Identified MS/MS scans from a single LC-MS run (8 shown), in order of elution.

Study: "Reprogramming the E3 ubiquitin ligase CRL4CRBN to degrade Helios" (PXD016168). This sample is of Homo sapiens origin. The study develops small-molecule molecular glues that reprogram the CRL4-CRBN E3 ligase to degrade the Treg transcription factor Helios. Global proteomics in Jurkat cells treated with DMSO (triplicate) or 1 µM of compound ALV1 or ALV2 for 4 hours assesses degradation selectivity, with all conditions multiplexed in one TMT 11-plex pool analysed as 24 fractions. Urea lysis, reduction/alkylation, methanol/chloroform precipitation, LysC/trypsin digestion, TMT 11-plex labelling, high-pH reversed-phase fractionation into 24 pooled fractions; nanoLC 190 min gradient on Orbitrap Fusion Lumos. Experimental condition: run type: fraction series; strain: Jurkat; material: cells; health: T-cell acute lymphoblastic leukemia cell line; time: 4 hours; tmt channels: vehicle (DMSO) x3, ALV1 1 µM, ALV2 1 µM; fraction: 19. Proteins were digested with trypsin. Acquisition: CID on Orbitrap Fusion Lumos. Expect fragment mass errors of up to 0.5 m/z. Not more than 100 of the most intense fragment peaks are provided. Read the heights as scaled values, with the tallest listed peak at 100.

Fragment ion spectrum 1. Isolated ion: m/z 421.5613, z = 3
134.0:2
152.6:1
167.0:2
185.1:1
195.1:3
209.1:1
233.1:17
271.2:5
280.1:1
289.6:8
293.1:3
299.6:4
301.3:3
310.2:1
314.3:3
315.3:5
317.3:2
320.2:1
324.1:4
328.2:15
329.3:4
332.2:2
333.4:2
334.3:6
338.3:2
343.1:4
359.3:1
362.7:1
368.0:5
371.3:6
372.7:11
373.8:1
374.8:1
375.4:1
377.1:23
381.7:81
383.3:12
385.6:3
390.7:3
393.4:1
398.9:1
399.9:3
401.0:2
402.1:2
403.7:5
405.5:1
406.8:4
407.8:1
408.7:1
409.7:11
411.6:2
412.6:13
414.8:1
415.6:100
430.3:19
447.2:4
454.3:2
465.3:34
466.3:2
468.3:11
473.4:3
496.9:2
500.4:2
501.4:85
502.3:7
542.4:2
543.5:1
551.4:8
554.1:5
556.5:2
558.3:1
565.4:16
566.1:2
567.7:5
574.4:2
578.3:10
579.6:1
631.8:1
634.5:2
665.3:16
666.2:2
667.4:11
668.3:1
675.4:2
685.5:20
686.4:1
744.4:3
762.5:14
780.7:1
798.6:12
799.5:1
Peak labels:
  134.0 y1
  233.1 y4 2+
  271.2 y2
  289.6 y5 2+
  317.3 b1
  328.2 y3
  372.7 y7-H2O 2+
  381.7 y7 2+
  399.9 b6 2+
  415.6 parent-H2O 3+
  430.3 b2
  447.2 y4-H2O
  465.3 y4
  466.3 y4 13C
  468.3 b7 2+
  473.4 a3
  496.9 b8 2+
  501.4 b3
  502.3 b3 13C
  565.4 b9 2+
  578.3 y5
  665.3 y6
  666.2 y6 13C
  667.4 b5-H2O
  668.3 b5-H2O 13C
  685.5 b5
  686.4 b5 13C
  762.5 y7
  798.6 b6
  799.5 b6 13C
Leading candidate: (+229.16)-SLAPSIHGHD (99%)
Mods: a TMT 6/10/11-plex tag on the N-terminus | Molecular formula: C52[13C]4H88N15[15N]O17 | Bond coverage: 9 of 9 | Organism: Homo sapiens | Peptide ends: one end was not made by the enzyme

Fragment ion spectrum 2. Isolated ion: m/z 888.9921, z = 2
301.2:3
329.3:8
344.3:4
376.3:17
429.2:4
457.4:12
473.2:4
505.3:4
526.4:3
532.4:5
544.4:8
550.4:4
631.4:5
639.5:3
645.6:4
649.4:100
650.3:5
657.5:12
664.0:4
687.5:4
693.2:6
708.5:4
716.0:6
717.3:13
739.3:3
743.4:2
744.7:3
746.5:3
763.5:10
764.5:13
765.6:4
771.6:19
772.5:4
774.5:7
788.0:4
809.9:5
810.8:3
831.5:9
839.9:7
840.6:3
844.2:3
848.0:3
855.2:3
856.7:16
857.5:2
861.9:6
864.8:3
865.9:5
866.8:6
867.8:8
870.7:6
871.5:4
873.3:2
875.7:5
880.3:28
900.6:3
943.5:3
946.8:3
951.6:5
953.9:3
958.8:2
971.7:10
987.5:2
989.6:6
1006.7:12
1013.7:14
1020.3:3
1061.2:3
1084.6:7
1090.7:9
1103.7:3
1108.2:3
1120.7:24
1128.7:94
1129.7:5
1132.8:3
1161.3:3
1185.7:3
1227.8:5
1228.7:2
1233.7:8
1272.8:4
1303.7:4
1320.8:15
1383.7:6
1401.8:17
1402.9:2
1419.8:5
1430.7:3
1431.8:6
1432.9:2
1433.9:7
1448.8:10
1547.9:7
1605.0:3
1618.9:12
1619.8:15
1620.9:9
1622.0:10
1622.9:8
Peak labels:
  301.2 a1
  329.3 b1
  376.3 y1
  457.4 b2
  505.3 y2
  526.4 b3-H2O
  544.4 b3
  631.4 y4-H2O
  639.5 b4-H2O
  649.4 y4
  650.3 y4 13C
  657.5 b4
  743.4 a5
  746.5 y5-H2O
  764.5 y5
  765.6 y5 13C
  771.6 b5
  772.5 b5 13C
  856.7 a6
  880.3 parent-H2O 2+
  989.6 y7-NH3
  1006.7 y7
  1013.7 b7
  1103.7 y8-NH3
  1120.7 y8
  1128.7 b8
  1129.7 b8 13C
  1185.7 b9
  1233.7 y9
  1272.8 b10
  1303.7 y10-NH3
  1320.8 y10
  1383.7 b11-H2O
  1401.8 b11
  1402.9 b11 13C
  1430.7 y11-H2O
  1431.8 y11-NH3
  1432.9 y11-NH3 13C
  1448.8 y11
Leading candidate: (+229.16)-VQSLNIEN(+0.98)GSEK(+229.16) (99%)
Mods: a TMT 6/10/11-plex tag on the N-terminus, deamidation on N8 and a TMT 6/10/11-plex tag on K12 | Molecular formula: C70[13C]8H131N17[15N]2O27 | Bond coverage: 10 of 11 | Organism: Homo sapiens

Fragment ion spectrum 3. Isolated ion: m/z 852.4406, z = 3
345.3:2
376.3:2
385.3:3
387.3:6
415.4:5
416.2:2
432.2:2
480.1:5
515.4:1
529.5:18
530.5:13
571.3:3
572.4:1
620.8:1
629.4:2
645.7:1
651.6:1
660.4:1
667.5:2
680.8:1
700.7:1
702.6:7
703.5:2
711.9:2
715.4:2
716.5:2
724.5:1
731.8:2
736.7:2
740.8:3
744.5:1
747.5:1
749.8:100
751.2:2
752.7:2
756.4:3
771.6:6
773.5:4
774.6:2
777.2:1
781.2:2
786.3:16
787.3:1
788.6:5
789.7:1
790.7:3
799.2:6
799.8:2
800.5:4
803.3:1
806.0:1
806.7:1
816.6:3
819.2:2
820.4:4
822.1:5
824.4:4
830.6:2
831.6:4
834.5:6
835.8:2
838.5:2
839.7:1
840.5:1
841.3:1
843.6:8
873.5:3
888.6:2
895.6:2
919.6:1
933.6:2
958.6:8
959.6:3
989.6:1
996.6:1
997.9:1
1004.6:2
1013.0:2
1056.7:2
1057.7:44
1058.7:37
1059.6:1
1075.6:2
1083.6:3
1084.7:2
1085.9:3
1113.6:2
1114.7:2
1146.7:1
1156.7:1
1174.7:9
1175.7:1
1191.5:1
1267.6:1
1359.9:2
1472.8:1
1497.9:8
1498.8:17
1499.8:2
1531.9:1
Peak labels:
  385.3 y3
  529.5 b9 2+
  571.3 b4
  702.6 b5
  703.5 b5 13C
  749.8 y16 2+
  756.4 b6-NH3
  773.5 b6
  774.6 b6 13C
  799.2 y17 2+
  895.6 y10
  958.6 b8
  959.6 b8 13C
  1057.7 b9
  1058.7 b9 13C
  1083.6 y12
  1084.7 y12 13C
  1497.9 y16
Leading candidate: (+229.16)-VQGGMAGQVPPGYSTGGGGGPQPLR picked at isotope +1 (99%)
Mods: a TMT 6/10/11-plex tag on the N-terminus | Molecular formula: C107[13C]4H177N32[15N]O34S | Bond coverage: 8 of 24 | Organism: Homo sapiens

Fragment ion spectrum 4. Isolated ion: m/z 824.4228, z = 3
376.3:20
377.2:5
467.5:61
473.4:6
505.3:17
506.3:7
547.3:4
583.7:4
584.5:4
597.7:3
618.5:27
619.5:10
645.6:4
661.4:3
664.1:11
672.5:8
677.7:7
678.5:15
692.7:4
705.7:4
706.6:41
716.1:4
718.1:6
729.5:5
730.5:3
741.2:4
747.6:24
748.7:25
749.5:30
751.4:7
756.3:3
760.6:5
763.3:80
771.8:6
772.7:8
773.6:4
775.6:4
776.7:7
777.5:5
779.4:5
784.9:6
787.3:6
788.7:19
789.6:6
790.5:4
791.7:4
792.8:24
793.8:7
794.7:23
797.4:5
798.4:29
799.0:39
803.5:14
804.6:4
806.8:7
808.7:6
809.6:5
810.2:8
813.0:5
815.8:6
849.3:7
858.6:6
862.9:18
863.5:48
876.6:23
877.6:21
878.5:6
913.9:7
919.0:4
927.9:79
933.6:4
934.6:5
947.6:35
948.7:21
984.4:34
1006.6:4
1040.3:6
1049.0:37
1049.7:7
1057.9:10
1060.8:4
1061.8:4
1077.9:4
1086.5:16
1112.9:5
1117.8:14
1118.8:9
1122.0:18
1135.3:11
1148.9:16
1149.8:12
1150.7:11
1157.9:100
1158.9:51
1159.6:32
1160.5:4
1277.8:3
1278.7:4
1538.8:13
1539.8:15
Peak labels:
  376.3 y1
  377.2 y1 13C
  467.5 b4 2+
  505.3 y2
  506.3 y2 13C
  618.5 y3
  619.5 y3 13C
  706.6 b8 2+
  729.5 y4-H2O
  747.6 y4
  763.3 b9 2+
  798.4 b10 2+
  858.6 y5-H2O
  862.9 b11 2+
  876.6 y5
  927.9 b12 2+
  933.6 b4
  947.6 y6
  948.7 y6 13C
  984.4 b13 2+
  1049.0 b14 2+
  1060.8 y7
  1086.5 y14 2+
  1117.8 y8
  1118.8 y8 13C
  1277.8 y9
  1538.8 y11
Leading candidate: (+229.16)-AC(+57.02)K(+229.16)N(+0.98)C(+57.02)TC(+57.02)GLAEELEK(+229.16) (99%)
Mods: a TMT 6/10/11-plex tag on the N-terminus, carbamidomethylation on C2, a TMT 6/10/11-plex tag on K3, deamidation on N4, carbamidomethylation on C5, carbamidomethylation on C7 and a TMT 6/10/11-plex tag on K15 | Molecular formula: C94[13C]12H178N23[15N]3O34S3 | Bond coverage: 11 of 14 | Organism: Homo sapiens

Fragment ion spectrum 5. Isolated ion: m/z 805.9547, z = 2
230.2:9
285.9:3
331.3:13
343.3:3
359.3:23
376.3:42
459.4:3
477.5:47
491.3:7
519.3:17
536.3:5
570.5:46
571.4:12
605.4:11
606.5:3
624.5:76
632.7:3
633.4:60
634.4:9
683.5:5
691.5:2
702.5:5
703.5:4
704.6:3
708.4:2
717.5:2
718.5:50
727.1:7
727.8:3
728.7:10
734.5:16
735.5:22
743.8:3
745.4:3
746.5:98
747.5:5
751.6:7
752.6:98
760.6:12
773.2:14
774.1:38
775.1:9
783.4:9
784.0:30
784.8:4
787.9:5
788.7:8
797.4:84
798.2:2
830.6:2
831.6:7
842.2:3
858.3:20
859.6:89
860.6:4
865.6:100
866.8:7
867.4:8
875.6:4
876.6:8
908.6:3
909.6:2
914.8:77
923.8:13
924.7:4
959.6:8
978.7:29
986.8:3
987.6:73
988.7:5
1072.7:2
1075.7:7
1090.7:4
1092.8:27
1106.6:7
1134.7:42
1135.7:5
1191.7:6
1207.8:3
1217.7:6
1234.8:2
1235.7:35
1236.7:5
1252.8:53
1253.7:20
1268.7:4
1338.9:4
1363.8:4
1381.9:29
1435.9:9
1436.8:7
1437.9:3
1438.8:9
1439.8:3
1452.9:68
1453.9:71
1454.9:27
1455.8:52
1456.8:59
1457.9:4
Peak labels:
  331.3 a1
  359.3 b1
  376.3 y1
  459.4 y2-H2O
  477.5 y2
  491.3 a2
  519.3 b2
  605.4 a3
  624.5 y3
  633.4 b3
  634.4 b3 13C
  734.5 y4-H2O
  735.5 y4-NH3
  746.5 b4
  747.5 b4 13C
  752.6 y4
  797.4 parent-H2O 2+
  831.6 a5
  859.6 b5
  860.6 b5 13C
  865.6 y5
  866.8 y5 13C
  959.6 a6
  978.7 y6
  987.6 b6
  988.7 b6 13C
  1075.7 y7-NH3
  1092.8 y7
  1134.7 b7
  1135.7 b7 13C
  1217.7 b8-H2O
  1234.8 y8-H2O
  1235.7 b8
  1236.7 b8 13C
  1252.8 y8
  1253.7 y8 13C
Leading candidate: (+229.16)-EC(+57.02)NIIQFTK(+229.16) (99%)
Mods: a TMT 6/10/11-plex tag on the N-terminus, carbamidomethylation on C2 and a TMT 6/10/11-plex tag on K9 | Molecular formula: C66[13C]8H121N15[15N]2O20S | Bond coverage: 8 of 8 | Organism: Homo sapiens

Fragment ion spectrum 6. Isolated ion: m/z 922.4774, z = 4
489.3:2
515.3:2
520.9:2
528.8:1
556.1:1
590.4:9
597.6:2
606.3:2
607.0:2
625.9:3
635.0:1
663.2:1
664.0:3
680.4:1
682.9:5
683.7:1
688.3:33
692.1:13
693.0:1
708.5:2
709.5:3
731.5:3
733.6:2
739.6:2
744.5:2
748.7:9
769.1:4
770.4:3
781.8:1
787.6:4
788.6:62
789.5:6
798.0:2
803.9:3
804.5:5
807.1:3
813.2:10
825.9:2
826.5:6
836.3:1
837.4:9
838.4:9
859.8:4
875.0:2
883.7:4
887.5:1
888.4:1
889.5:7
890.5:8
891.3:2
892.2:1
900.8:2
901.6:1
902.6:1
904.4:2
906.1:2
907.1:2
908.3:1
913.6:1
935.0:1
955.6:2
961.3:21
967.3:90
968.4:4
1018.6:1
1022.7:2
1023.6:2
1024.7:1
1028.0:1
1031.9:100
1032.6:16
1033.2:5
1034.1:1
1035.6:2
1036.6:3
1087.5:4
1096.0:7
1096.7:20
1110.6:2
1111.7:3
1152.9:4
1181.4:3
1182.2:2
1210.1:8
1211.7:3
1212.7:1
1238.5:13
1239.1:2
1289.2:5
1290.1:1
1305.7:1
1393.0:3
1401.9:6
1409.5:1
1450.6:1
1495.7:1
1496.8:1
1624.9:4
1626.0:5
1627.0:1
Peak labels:
  590.4 b4
  688.3 y19 3+
  692.1 b13 2+
  733.6 y13 2+
  748.7 b14 2+
  770.4 b6-H2O
  788.6 b6
  789.5 b6 13C
  813.2 b15 2+
  961.3 b18 2+ or y28-H2O 3+
  967.3 y28 3+
  1031.9 y19 2+
  1096.7 y20 2+
  1110.6 b9
  1111.7 b21 2+
  1210.1 y23 2+
  1211.7 b10
  1212.7 b10 13C
  1238.5 y24 2+
  1289.2 y25 2+
  1401.9 y27 2+
  1624.9 b15
Leading candidate: (+229.16)-TASTPTPPQTGGGLEPQAN(+0.98)GETPQVAVIVRPDDR (85%) / (+229.16)-TASTPTPPQTGGGLEPQ(+0.98)ANGETPQVAVIVRPDDR (10%)
Same sequence; the site is what is uncertain.
Mods: a TMT 6/10/11-plex tag on the N-terminus and deamidation on N19 | Molecular formula: C154[13C]4H257N44[15N]O56 | Bond coverage: 10 of 33 | Organism: Homo sapiens

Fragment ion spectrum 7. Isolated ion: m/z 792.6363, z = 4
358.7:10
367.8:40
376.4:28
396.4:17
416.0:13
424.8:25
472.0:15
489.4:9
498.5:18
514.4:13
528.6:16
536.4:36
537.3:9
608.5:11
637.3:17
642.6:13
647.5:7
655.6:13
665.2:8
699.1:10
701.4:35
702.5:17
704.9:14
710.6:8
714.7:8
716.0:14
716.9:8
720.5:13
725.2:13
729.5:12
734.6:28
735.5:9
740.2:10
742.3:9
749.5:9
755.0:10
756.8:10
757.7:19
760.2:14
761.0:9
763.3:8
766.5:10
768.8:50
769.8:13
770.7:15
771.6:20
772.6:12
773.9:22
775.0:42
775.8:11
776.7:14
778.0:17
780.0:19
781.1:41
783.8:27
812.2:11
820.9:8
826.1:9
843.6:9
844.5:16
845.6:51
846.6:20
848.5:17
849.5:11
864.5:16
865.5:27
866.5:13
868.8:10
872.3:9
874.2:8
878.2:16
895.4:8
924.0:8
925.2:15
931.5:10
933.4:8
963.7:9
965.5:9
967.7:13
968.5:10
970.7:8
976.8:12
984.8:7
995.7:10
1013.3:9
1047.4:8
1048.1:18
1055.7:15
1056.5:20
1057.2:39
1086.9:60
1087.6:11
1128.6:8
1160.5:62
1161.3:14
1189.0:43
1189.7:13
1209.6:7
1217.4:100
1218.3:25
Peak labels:
  367.8 y4 2+
  376.4 y1
  536.4 y2
  537.3 y2 13C
  637.3 y3
  734.6 y4
  735.5 y4 13C
  775.0 y18 3+
  845.6 b6
  846.6 b6 13C
  848.5 y6
  849.5 y6 13C
  933.4 y14 2+
  976.8 y15 2+
  995.7 y7
  1013.3 b16 2+
  1055.7 b8
  1056.5 y16 2+
  1086.9 b17 2+
  1160.5 b18 2+
  1189.0 b19 2+
  1209.6 y19-H2O 2+
  1217.4 b20 2+
Leading candidate: (+229.16)-LDDTGNPIC(+57.02)SC(+57.02)QPVHTFFGGPTC(+57.02)K(+229.16) picked at isotope +1 (95%)
Mods: a TMT 6/10/11-plex tag on the N-terminus, carbamidomethylation on C9, carbamidomethylation on C11, carbamidomethylation on C23 and a TMT 6/10/11-plex tag on K24 | Molecular formula: C131[13C]8H214N34[15N]2O42S3 | Bond coverage: 12 of 23 | Organism: Homo sapiens

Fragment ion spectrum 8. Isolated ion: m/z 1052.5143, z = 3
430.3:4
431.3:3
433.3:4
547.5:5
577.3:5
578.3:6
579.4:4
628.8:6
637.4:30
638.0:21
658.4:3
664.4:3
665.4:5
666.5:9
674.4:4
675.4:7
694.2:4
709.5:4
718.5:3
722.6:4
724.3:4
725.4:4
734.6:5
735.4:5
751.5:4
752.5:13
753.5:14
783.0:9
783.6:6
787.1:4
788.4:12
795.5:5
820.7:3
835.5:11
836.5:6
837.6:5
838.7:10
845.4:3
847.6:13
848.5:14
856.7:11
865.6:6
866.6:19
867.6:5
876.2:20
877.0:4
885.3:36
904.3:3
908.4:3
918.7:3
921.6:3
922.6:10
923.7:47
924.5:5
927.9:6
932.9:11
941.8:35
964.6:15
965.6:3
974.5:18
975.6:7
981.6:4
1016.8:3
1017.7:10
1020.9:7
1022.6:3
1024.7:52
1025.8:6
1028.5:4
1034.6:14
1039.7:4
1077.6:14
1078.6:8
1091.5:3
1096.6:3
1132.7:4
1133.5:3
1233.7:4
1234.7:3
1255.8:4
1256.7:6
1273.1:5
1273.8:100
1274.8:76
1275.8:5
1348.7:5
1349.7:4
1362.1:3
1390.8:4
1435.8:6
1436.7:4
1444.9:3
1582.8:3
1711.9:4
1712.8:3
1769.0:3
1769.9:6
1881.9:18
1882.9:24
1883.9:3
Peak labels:
  433.3 y2
  547.5 y3
  637.4 y9 2+
  658.4 y4-NH3
  674.4 b4
  675.4 y4
  718.5 b12 2+
  783.0 b13-H2O 2+
  787.1 y12 2+
  788.4 b5
  835.5 y5
  836.5 y5 13C
  847.6 b14-H2O 2+
  856.7 b14 2+
  876.2 b15-H2O 2+
  885.3 b15 2+
  932.9 b16-H2O 2+ or b16-NH3 2+
  941.8 b16 2+
  964.6 y6
  965.6 y6 13C
  974.5 b7
  975.6 b7 13C
  1028.5 b8-NH3
  1039.7 b18 2+
  1077.6 y7
  1078.6 y7 13C
  1132.7 b9
  1133.5 b9 13C
  1233.7 b10
  1234.7 b10 13C
  1255.8 y9-H2O
  1256.7 y9-NH3
  1273.8 y9
  1274.8 y9 13C
  1348.7 b11
  1349.7 b11 13C
  1435.8 b12
  1436.7 b12 13C
  1582.8 b13
  1711.9 b14
  1712.8 b14 13C
  1881.9 b16
  1882.9 b16 13C
Leading candidate: (+229.16)-GNC(+57.02)LNGEASTDSFEGIPVLEC(+57.02)QNGK(+229.16) picked at isotope +1 (98%)
Mods: a TMT 6/10/11-plex tag on the N-terminus, carbamidomethylation on C3, carbamidomethylation on C21 and a TMT 6/10/11-plex tag on K25 | Molecular formula: C126[13C]8H214N34[15N]2O47S2 | Bond coverage: 17 of 24 | Organism: Homo sapiens